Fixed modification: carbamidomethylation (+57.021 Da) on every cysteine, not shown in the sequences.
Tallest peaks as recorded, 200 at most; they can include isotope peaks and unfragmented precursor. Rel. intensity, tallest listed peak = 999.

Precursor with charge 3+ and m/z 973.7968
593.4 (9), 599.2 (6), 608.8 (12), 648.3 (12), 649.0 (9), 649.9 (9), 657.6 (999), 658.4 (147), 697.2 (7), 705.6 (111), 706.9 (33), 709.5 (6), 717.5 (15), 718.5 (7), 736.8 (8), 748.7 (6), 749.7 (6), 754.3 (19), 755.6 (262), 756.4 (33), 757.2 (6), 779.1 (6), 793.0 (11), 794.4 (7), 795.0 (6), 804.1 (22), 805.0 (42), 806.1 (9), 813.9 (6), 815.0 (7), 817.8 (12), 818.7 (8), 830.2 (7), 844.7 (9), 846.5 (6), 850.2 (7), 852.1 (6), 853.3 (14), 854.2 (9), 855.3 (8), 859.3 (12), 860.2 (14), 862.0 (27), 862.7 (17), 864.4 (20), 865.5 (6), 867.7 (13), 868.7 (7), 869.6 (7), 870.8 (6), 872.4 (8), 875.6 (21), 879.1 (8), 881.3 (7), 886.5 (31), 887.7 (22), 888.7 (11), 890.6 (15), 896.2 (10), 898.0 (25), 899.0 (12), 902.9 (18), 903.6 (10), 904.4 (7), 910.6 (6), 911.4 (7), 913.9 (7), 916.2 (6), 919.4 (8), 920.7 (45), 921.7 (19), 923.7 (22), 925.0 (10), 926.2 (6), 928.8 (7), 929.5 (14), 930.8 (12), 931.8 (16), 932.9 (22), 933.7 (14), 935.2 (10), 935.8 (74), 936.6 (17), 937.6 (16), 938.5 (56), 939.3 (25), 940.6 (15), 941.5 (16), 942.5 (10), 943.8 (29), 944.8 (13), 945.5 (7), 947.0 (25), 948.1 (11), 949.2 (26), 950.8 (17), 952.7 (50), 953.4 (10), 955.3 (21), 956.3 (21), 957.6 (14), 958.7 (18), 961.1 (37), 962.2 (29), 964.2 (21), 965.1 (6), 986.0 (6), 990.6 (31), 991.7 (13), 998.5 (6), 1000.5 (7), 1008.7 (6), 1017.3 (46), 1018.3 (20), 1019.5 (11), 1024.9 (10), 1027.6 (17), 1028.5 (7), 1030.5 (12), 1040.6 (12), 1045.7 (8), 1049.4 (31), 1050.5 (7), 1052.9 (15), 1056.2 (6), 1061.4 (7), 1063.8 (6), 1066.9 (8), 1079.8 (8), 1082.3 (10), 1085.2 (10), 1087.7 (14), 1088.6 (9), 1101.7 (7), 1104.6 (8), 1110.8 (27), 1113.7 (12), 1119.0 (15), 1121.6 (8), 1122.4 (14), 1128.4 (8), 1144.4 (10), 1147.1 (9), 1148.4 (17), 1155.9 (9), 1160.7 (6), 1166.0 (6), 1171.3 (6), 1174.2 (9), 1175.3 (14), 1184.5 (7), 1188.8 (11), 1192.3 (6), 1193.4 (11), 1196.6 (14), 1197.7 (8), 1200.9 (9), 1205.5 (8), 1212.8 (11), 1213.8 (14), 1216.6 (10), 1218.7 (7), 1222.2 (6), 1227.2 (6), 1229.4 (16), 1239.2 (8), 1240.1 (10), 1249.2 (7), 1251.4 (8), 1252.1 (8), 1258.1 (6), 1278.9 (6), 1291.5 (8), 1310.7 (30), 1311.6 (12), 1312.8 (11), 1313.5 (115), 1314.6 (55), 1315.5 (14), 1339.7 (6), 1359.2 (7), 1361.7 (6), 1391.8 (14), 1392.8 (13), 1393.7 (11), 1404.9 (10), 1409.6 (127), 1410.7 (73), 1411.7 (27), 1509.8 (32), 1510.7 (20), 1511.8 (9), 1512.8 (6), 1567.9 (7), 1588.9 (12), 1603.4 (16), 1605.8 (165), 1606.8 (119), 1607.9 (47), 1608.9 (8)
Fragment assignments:
mz,ion
990.6,y9
1313.5,y12
657.6,y12++
1509.8,y14
755.6,y14++
805.0,y15++
862.0,y16++
1017.3,y18++
886.5,b8
1049.4,b9
1310.7,b11
1409.6,b12
705.6,b12++
1605.8,b14
887.7,b8 iso1
991.7,y9 iso1
1050.5,b9 iso1
1311.6,b11 iso1
1314.6,y12 iso1
1410.7,b12 iso1
1510.7,y14 iso1
1606.8,b14 iso1
Best hit: LLSQEEGEYFNVPVPPEGSEGNEELR via the M+1 peak - 0.45; alternatively LLSQEEGEYFN(deam)VPVPPEGSEGNEELR - 0.45
Protein: Protein kinase C beta type (Prkcb, P68404); Location: 277-302; Precursor neutral mass: 2918.369 Da (M+1 peak)

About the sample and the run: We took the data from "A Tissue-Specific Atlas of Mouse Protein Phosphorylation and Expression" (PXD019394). Species sampled: Mus musculus. Sample conditions: run type: fraction series; material: brain; extract: whole proteome, in-gel tryptic digest; fraction: 6. Cleavage enzyme: trypsin. Fragmentation: CID; instrument: LTQ Orbitrap. MS2 resolution: low (0.5 m/z tolerance).